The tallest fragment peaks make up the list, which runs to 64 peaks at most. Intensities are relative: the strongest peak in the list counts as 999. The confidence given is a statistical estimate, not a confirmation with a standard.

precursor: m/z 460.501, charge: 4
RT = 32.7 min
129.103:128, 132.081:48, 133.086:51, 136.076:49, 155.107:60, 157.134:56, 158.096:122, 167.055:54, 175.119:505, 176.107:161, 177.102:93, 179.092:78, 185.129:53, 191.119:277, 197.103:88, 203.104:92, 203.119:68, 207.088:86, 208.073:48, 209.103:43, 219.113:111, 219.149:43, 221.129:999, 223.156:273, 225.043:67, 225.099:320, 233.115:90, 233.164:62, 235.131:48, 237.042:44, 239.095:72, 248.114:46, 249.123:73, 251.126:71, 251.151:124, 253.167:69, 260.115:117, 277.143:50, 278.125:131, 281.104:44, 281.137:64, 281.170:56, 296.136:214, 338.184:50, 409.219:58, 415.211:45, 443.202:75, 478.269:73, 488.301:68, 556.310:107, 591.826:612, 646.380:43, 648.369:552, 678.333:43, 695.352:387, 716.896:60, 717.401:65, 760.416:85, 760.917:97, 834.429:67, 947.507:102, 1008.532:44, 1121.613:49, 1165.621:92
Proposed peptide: TFASHIAFLRPFFER, secure, 99%
Formula: C89H127N23O20 | Intensity explained: 73% | Backbone bonds with an ion: 8 of 14 | Protein match: Transcriptional regulator, MarR family (NITMOv2_0471, A0A0K2G8K2) | Neutral mass: 1837.975 Da | Residues the ladder does not order: T1-F2, F8-R10, P11-E14
Peak identities:
157.134: int. IA-28
175.119: y(1)
185.129: int. IA
191.119: int. FA-28
197.103: int. SH-28
207.088: int. SH-18
219.113: int. FA
221.129: a(2)
223.156: int. HI-28
225.099: int. SH
249.123: b(2)
251.151: int. HI
278.125: int. ASH-18
296.136: int. ASH
338.184: int. SHI
409.219: int. ASHI
443.202: int. FASH
478.269: y(11)^3
488.301: int. AFLR
556.310: y(8)^2
591.826: y(9)^2
648.369: y(10)^2
678.333: y(5)-17
695.352: y(5)
716.896: y(11)^2
717.401: y(11)^2 13C
760.416: y(12)^2
760.917: y(12)^2 13C
834.429: y(6)-17
947.507: y(7)-17
1165.621: y(9)-17

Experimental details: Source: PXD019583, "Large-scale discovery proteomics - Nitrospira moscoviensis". The analysed material came from Nitrospira moscoviensis. Sample conditions: strain: M-1; genome: NZ_CP011801.1; material: cells; medium: NOB mineral salts medium with nitrite; setting: membrane bioreactor, steady state; extract: membrane protein fraction (DDM solubilised). Protein cleavage by trypsin. Spectra from Q Exactive.